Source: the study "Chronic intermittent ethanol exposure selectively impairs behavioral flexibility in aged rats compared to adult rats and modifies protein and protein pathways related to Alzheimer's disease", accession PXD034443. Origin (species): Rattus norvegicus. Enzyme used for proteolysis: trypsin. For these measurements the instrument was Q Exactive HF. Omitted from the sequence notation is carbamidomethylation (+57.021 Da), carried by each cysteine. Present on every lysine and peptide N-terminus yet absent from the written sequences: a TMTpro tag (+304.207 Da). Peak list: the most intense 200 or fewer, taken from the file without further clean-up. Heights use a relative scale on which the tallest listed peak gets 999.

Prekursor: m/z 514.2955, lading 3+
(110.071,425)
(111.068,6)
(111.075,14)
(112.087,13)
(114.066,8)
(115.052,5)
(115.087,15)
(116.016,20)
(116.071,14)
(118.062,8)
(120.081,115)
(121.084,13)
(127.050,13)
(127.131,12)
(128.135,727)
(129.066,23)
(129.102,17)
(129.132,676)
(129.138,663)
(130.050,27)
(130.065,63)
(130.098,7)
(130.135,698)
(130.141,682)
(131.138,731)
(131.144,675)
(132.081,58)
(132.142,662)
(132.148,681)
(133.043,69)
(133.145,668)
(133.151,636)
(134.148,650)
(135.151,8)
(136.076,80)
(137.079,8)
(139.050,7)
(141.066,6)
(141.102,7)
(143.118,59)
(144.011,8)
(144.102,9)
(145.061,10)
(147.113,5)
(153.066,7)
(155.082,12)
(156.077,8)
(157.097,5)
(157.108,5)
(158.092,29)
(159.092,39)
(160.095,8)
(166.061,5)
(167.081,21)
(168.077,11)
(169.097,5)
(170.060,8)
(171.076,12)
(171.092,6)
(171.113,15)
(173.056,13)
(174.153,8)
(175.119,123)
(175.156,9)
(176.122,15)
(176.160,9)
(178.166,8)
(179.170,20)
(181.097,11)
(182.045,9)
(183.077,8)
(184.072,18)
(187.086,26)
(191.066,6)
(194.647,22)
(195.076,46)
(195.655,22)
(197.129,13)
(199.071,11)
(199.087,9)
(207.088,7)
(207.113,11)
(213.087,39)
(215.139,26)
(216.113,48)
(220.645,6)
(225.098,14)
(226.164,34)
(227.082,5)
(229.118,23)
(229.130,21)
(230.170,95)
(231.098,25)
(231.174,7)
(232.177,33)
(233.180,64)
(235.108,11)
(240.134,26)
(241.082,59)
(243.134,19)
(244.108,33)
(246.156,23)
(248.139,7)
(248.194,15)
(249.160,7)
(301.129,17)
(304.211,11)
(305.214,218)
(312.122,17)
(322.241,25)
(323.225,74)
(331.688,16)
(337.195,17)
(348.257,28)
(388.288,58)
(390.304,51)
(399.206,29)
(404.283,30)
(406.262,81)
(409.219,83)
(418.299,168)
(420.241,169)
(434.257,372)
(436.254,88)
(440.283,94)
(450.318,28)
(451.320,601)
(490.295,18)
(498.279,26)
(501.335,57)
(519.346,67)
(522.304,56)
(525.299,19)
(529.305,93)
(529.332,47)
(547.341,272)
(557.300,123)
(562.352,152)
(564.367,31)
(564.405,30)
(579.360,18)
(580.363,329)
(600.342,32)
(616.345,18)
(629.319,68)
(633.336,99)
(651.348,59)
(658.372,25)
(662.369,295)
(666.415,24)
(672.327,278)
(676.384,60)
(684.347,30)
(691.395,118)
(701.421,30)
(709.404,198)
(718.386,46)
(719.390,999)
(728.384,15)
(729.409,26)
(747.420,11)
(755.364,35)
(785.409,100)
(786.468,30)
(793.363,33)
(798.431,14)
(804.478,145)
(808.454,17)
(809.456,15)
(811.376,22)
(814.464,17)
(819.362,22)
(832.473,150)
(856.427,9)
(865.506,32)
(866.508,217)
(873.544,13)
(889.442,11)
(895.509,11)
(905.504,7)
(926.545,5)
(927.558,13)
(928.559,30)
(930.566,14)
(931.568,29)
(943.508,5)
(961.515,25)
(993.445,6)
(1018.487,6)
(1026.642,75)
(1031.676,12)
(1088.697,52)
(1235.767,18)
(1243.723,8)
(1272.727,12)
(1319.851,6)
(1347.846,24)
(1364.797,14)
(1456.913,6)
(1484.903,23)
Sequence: EIDGLEEK, secure
Theoretical neutral mass: 1539.8641 Da | Error: +0.3 ppm | Backbone bonds with an ion: 7 of 7 | Protein: Coiled-coil domain-containing protein 167 (Ccdc167, A0ABK0M027) | Location: 14-21 | Precursor neutral mass: 1539.865 Da | Residues the ladder does not order: none
Matched peaks: tag reporter 127.13, tag reporter 128.14, tag reporter 129.13, tag reporter 129.14, tag reporter 130.14, tag reporter 130.14, tag reporter 131.14, tag reporter 131.14, tag reporter 132.14, tag reporter 132.15, tag reporter 133.15, tag reporter 133.15, tag reporter 134.15, tag reporter 135.15, int GL-CO 143.12, int DG-CO 145.06, int GL 171.11, int DG 173.06, int LE-CO 215.14, y1^2+ 226.16, int ID 229.12, int LE 243.13, whole tag 305.21, a1 406.26, b1 434.26, y1 451.32, a2 519.35, b2-H2O 529.33, b2 547.34, y2-H2O 562.35, y2 580.36, b3 662.37, y3-H2O 691.40, y3 709.40, b4 719.39, y4-H2O 804.48, b5-H2O 814.46, b5 832.47, b6-H2O 943.51, b6 961.52